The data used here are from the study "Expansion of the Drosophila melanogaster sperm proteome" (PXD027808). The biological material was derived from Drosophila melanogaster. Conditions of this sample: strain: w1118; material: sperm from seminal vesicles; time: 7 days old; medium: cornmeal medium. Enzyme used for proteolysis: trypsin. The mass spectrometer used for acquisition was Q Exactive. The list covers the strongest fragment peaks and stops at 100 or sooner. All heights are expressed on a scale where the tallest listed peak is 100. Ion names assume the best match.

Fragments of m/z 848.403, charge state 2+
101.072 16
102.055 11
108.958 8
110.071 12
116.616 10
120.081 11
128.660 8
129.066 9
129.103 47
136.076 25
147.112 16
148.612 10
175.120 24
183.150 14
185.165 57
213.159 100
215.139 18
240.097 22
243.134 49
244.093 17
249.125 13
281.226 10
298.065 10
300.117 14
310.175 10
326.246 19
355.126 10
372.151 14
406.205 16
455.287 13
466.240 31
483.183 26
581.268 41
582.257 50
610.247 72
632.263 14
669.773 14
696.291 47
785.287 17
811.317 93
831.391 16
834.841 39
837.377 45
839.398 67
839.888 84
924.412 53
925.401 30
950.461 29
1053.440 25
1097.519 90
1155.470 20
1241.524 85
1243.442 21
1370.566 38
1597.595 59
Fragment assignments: 101.072 a1 | 102.055 immonium E | 120.081 immonium F | 129.103 y1-H2O | 147.112 y1 | 240.097 b2-NH3 | 355.126 b3-NH3 | 372.151 b3 | 483.183 b4-NH3 | 581.268 b5-H2O | 582.257 b5-NH3 | 610.247 y5 | 837.377 y7 | 839.398 precursor-H2O 2+ | 839.888 precursor-NH3 2+ | 950.461 y8 | 1097.519 y9
Proposed sequence: QQDQVFINISEC[+57.0215]SK (probable)
Modified residues: carbamidomethylation on C12
Formula: C71H114N20O26S
Monoisotopic mass: 1694.7934 Da
Cleavages seen: 6 of 13
Protein: GH25986p (knon, Q8MSH2)
Location: 478-491
Taxon: Drosophila melanogaster
Measured neutral mass: 1694.791 Da
Order not shown by the fragments: Q1-D3, Q4-V5, N8-I9, S10-S13